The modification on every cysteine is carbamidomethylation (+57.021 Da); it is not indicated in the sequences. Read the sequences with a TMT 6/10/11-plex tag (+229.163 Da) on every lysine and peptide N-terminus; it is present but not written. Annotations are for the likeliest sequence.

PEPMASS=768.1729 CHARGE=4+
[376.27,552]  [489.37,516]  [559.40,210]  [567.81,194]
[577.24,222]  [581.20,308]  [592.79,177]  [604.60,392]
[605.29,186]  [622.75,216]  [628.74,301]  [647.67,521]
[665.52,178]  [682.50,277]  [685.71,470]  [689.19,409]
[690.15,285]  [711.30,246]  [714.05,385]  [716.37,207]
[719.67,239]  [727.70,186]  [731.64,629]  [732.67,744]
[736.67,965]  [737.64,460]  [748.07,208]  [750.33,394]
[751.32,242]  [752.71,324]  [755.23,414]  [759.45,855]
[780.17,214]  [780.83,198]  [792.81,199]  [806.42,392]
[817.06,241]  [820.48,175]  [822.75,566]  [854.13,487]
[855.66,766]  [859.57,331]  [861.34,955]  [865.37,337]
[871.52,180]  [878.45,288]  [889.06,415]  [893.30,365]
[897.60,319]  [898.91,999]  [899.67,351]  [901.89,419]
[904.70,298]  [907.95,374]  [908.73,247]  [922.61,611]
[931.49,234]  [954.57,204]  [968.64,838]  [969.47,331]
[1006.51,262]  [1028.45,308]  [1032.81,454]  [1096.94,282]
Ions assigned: 376.27 y1 | 489.37 y2 | 577.24 b8^2 | 682.50 b11^2 or y9^2 | 711.30 b12^2 | 731.64 y4 | 854.13 y13^2 or b15^2 | 878.45 y5 | 904.70 b16^2 | 968.64 b17^2 | 1006.51 y6 | 1032.81 b18^2 | 1096.94 b19^2
Top hit: GPVKPTGGPGGGGTQTQQQM(ox)NQLK (0.90)
Mods: oxidation on M20
Share of listed intensity explained: 22%
Bonds covered: 9 of 23
Protein: Probable ATP-dependent RNA helicase DDX6 (DDX6, P26196)
Position in protein: 23-46
Protein's organism: Homo sapiens
Residues the ladder does not order: G1-G8, P9-G12, G13-T16, N21-Q22

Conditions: The analysed material came from Homo sapiens. Experimental condition: fraction: 17. Proteolysis was carried out with trypsin. MS2 spectra: CID, acquired on Orbitrap Fusion Lumos. Fragment masses are of low resolution, good to about 0.5 m/z.